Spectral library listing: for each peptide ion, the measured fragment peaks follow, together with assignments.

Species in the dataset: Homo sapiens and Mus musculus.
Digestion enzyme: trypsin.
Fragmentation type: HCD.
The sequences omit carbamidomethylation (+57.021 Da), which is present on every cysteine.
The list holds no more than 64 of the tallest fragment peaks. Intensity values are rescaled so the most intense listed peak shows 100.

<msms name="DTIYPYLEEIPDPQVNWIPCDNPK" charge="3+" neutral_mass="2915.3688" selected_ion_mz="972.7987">
<mass>101.071 104.053 115.087 120.081 129.102 130.087 136.076 147.113 159.091 169.097 175.119 197.128 199.072 200.139 201.123 204.087 213.087 215.139 217.082 226.120 228.135 229.118 233.128 242.151 243.134 244.166 261.121 282.182 303.431 312.157 315.202 325.187 330.167 372.174 438.199 473.219 487.164 493.235 503.250 537.267 632.294 633.286 651.313 730.320 734.355 745.377 746.369 843.405 844.394 856.501 949.425 957.471 1017.556 1029.493 1030.483 1046.602 1124.498 1125.534 1143.513 1144.531 1150.563 1242.578 1373.747 1374.740</mass>
<I>8 10 9 19 14 7 35 18 19 10 15 7 9 11 8 7 9 9 11 25 20 8 8 8 7 9 11 8 14 42 17 10 27 8 12 8 11 8 14 13 18 8 10 100 13 14 8 20 12 7 9 8 8 9 9 10 7 9 20 16 7 7 7 8</I>
<annotation>"imm. Q" "" "" "" "y1-H2O" "y1-NH3" "imm. Y" "y1" "imm. W" "" "" "TI-H2O internal" "b2-H2O" "QV-CO internal" "" "" "PD internal" "TI internal" "b2" "PQ internal" "QV internal" "" "YP-CO internal" "" "LE internal" "y2" "YP internal" "" "" "b3-H2O" "" "PQV internal" "b3" "LEE internal" "PDPQ internal" "" "PCDN internal" "b4" "PYLE internal" "PDPQV internal" "PYLEE internal" "" "PDPQVN internal" "y6" "y12²⁺" "PYLEEI internal" "" "y7" "" "" "" "" "" "y8" "" "" "" "" "y9" "" "" "y10" "" ""</annotation>
</msms>
Assignment confidence: 99%

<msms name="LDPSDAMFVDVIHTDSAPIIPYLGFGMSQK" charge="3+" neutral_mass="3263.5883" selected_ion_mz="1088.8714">
<mass>110.072 120.081 125.280 129.103 136.076 157.097 183.113 183.149 185.092 201.123 211.144 229.119 233.129 261.124 282.109 300.119 324.228 343.163 362.208 371.156 374.209 426.199 486.183 493.248 502.197 512.209 550.264 564.281 599.267 620.822 649.263 697.331 730.310 748.337 754.354 758.340 784.853 793.865 833.387 835.425 839.396 842.392 863.360 867.440 877.372 884.938 898.928 938.458 956.464 962.432 981.481 1030.505 1067.523 1085.525 1109.547 1110.535 1127.556 1240.641 1268.156 1426.711 1450.778 1470.717 1521.787 1586.717</mass>
<I>5 6 4 4 4 6 6 13 9 10 24 9 7 8 7 27 8 4 6 18 4 5 5 4 10 4 11 15 8 4 6 6 6 5 22 3 5 4 4 4 3 8 6 14 3 4 7 3 4 4 6 7 3 5 3 4 100 10 3 3 20 3 3 6</I>
<annotation>"imm. H" "imm. F" "" "y1-H2O" "imm. Y" "PS-CO internal" "" "PI-CO internal" "PS internal" "a2" "PI internal" "b2" "PY-CO internal" "PY internal" "DPS-H2O internal" "DPS internal" "PII internal" "" "y3" "PSDA internal" "IPY internal" "" "" "y4" "PSDAM internal" "" "y5" "y10²⁺" "b6" "y11²⁺" "PSDAMF internal" "y6" "b7" "" "y7" "" "" "" "" "" "" "" "" "y8" "b8" "" "" "" "" "" "y18²⁺" "y9" "" "" "y10-H2O" "y10-NH3" "y10" "y11" "y23²⁺" "y26²⁺" "y13" "" "" ""</annotation>
</msms>
Assignment confidence: 99%

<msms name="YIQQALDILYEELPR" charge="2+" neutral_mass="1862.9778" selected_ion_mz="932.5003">
<mass>101.071 102.055 120.081 129.066 129.102 133.043 136.076 147.113 157.134 159.092 159.113 163.112 169.098 169.133 173.128 175.119 183.149 185.093 185.129 187.108 197.128 199.109 201.123 215.139 217.135 226.118 228.135 229.118 239.115 240.098 242.150 245.129 249.161 258.109 258.146 260.198 261.160 272.171 277.154 300.155 303.430 311.134 327.165 357.175 359.171 371.192 385.209 405.214 561.313 806.406 842.482 881.456 919.482 960.485 989.552 1033.568 1073.552 1104.583 1119.619 1147.599 1165.567 1260.676 1331.710 1405.741</mass>
<I>56 24 89 18 32 17 100 41 20 31 16 18 22 20 15 40 17 23 20 18 31 15 17 22 15 17 17 17 17 30 23 16 45 17 20 16 16 28 21 31 26 18 17 27 16 31 24 15 15 22 34 17 32 26 23 16 15 40 16 39 19 25 29 25</I>
<annotation>"imm. Q" "imm. E" "" "" "" "" "imm. Y" "" "" "" "" "" "" "" "" "y1" "" "" "" "" "" "" "" "" "" "" "" "" "" "" "" "" "a2" "" "" "" "" "y2" "b2" "ALD internal" "" "" "" "" "" "" "" "b3" "" "y6" "" "" "y7" "" "" "" "" "" "" "y9" "" "y10" "y11" ""</annotation>
</msms>
Assignment confidence: 99%

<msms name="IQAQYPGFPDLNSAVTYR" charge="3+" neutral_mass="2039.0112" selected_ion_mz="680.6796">
<mass>101.071 104.053 120.081 126.055 129.103 130.086 136.076 143.118 147.113 155.082 157.134 159.092 171.113 175.120 183.113 183.150 185.092 185.130 185.165 186.088 187.144 197.129 199.181 200.104 200.139 201.123 204.088 211.144 213.087 213.160 214.118 215.139 217.135 227.175 228.134 242.150 243.134 244.165 249.159 285.155 302.149 303.411 326.171 328.163 333.189 439.232 538.301 561.300 568.292 604.311 609.338 696.367 759.401 777.404 810.412 890.485 905.456 906.468 923.504 932.545 976.502 1038.521 1076.553 1135.572</mass>
<I>10 8 100 23 14 11 42 10 24 12 8 19 8 21 9 13 8 10 12 21 9 10 20 14 26 15 11 10 29 8 9 13 12 8 21 20 8 10 10 10 8 14 10 14 9 9 15 9 10 16 14 20 10 11 27 10 8 9 13 13 13 13 10 32</I>
<annotation>"imm. Q" "" "imm. F" "" "" "" "imm. Y" "" "" "" "" "" "" "y1" "" "" "" "" "" "" "" "" "" "" "" "" "" "" "" "" "" "" "" "" "" "b2" "" "" "" "" "PGF internal" "" "PDL internal" "QAQ internal" "" "y3" "y4" "" "y10²⁺" "b5" "y5" "y6" "" "" "y7" "" "b8" "y8-NH3" "y8" "" "" "y9" "" "y10"</annotation>
</msms>
Assignment confidence: 99%